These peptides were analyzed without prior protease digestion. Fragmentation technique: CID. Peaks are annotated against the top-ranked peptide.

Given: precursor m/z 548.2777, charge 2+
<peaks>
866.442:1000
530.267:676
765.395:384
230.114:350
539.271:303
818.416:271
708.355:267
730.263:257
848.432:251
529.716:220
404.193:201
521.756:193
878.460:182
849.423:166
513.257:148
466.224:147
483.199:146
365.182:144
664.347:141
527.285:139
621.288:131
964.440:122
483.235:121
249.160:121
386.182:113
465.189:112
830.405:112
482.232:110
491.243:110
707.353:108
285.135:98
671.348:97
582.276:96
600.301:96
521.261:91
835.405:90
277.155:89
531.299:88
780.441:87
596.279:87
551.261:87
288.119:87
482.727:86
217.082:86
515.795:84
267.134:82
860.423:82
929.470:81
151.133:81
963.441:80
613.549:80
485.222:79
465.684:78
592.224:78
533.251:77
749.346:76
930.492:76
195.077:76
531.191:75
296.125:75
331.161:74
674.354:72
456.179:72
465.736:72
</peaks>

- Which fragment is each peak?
  y2 at 267.134, y3 at 404.193, y4 at 551.261, y5 at 664.347, y6 at 765.395, y7 at 866.442, b2 at 230.114, b3 at 331.161, b8^2+ at 465.736, y3-H2O at 386.182, y4-H2O at 533.251, y7-H2O at 848.432, b5-H2O at 527.285, b6-H2O at 674.354, precursor-H2O^2+ at 539.271

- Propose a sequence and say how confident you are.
  TQTTLFHTF
Probability correct: 99%

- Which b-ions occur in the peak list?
  b2, b3 and b8.

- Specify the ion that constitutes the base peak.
  At m/z 866.442: y7, corresponding to the last 7 residues (TTLFHTF), charge 1+.

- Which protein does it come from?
  NLR family CARD domain-containing protein 4 (NLRC4, Q9NPP4), residues 358 to 366.